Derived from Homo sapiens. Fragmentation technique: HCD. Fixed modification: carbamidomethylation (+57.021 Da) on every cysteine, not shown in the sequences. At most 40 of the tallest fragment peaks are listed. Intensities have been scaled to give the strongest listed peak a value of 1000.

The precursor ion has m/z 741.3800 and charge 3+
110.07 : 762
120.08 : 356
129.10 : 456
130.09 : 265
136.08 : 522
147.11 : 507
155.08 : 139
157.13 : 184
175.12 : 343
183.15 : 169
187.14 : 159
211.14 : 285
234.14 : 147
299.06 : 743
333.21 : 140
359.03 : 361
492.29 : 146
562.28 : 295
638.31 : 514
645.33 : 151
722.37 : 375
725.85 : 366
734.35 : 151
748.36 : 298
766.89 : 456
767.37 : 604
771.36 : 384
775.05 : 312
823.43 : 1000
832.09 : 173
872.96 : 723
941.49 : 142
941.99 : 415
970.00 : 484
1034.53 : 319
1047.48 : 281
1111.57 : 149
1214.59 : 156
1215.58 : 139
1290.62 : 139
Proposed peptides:
- GPEGHVLSRPEELEAEAVFR [0.90]
PTMs: none
Elemental formula: C97H152N28O32
Calculated mass: 2221.1127 Da
Species: Homo sapiens
Residues the ladder does not order: S8-R9, P10-E16, A17-F19
Fragment ions: 175.12 = y1+ | 492.29 = y4+ | 645.33 = y11++ | 766.89 = y13++ | 823.43 = y14++ | 872.96 = y15++ | 941.49 = y16++ | 970.00 = y17++ | 1034.53 = y18++ | 722.37 = y19+++ | 155.08 = b2+ | 1111.57 = prec++ | 110.07 = immonium H | 120.08 = immonium F